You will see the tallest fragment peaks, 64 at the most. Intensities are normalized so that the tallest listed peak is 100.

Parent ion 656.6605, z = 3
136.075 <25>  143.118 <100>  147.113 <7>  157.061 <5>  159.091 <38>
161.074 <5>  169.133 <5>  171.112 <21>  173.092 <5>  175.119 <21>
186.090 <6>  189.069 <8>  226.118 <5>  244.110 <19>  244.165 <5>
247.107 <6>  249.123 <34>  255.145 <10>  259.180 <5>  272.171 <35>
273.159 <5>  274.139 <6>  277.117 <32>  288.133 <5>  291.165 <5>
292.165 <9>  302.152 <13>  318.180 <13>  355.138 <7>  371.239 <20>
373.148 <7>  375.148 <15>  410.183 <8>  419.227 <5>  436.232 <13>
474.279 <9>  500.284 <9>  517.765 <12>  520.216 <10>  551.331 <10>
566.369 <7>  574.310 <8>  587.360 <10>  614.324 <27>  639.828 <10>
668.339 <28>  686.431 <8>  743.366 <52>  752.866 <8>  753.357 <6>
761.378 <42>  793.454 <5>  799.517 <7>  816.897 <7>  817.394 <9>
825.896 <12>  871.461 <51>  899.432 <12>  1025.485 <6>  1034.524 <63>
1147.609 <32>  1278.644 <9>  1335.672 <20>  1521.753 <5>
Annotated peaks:
  175.119 y1 +R
  272.171 y2 +P
  371.239 y3 +V
  500.284 y4 +E
  614.324 y5 +N
  743.366 y6 +E
  871.461 y7 +K
  436.232 y7 2+
  1034.524 y8 +Y
  517.765 y8 2+
  1147.609 y9 +L
  574.310 y9 2+
  1278.644 y10 +M
  639.828 y10 2+
  1335.672 y11 +G
  668.339 y11 2+
  1521.753 y12 +W
  761.378 y12 2+
  825.896 y13 2+ +E
  899.432 y14 2+ +F
  171.112 b2 +GI
  318.180 b3 +F
  255.145 y2-NH3
  752.866 y12-NH3 2+
  816.897 y13-H2O 2+
  143.118 a2
  161.074 GM-CO internal
  189.069 GM internal
  244.110 WG internal
  249.123 FE-CO internal
  277.117 FE internal
  292.165 YK internal
  302.152 GML internal
  355.138 EWG-H2O internal
  373.148 EWG internal
  375.148 WGM internal
  520.216 FEWG internal
  136.075 imm Y
  159.091 imm W
  817.394 y13-H2O 2+ 13C
Putative peptide: GIFEWGMLYKENEVPR
Reliability: 99%
Mods: none | Elemental formula: C91H134N22O25S | Error: -0.7 ppm | Intensity explained: 85% | Measured neutral mass: 1966.960 Da

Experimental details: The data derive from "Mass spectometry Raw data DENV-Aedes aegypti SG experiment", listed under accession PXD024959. The study's record names Aedes aegypti and Dengue virus. The enzyme used for digestion was trypsin.